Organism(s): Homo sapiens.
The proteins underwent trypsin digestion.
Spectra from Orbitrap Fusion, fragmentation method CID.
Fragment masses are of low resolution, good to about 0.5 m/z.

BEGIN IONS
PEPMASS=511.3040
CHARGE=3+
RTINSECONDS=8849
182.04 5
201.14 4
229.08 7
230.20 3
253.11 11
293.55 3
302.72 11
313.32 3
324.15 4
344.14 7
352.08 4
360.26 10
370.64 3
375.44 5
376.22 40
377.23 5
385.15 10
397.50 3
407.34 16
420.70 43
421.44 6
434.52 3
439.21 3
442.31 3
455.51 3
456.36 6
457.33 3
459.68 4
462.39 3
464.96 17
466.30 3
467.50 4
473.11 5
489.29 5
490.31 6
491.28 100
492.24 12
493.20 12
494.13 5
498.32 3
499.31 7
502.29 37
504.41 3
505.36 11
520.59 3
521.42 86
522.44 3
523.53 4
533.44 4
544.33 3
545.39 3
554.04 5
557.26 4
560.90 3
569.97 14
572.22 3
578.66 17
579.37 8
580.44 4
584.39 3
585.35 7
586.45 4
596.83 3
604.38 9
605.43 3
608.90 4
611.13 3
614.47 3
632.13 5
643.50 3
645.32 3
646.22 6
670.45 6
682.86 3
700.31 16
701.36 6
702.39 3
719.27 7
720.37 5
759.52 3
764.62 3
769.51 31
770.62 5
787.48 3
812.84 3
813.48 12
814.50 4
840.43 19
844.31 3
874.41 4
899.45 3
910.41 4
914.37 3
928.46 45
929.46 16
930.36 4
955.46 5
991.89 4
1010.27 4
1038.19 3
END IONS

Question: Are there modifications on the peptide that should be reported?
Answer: Yep: a TMT 6/10/11-plex tag on the N-terminus and a TMT 6/10/11-plex tag on K9.

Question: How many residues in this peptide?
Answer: A total of 9 residues.

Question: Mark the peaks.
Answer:
376.22	y1 +K(+229.16)
491.28	y2 +D
604.38	y3 +L
302.72	y3 2+
360.26	y4 2+ +D
456.36	b2 +(+229.16)-IL
585.35	b3 +E
700.31	b4 +D
813.48	b5 +L
407.34	b5 2+
928.46	b6 +D
464.96	b6 2+
521.42	b7 2+ +L
578.66	b8 2+ +D
569.97	b8-H2O 2+
505.36	prec-H2O 3+
377.23	y1 isotope
492.24	y2 isotope
605.43	y3 isotope
929.46	b6 isotope

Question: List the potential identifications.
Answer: (+229.16)-ILEDLDLDK(+229.16) (high, 99%)

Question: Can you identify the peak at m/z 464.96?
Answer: Identity of m/z 464.96: b6 2+ - the first 6 residues (ILEDLD), charge 2+.

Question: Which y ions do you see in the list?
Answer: y1, y2, y3 and y4.

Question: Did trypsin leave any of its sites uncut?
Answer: No.

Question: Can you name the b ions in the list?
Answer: b2, b3, b4, b5, b6, b7 and b8.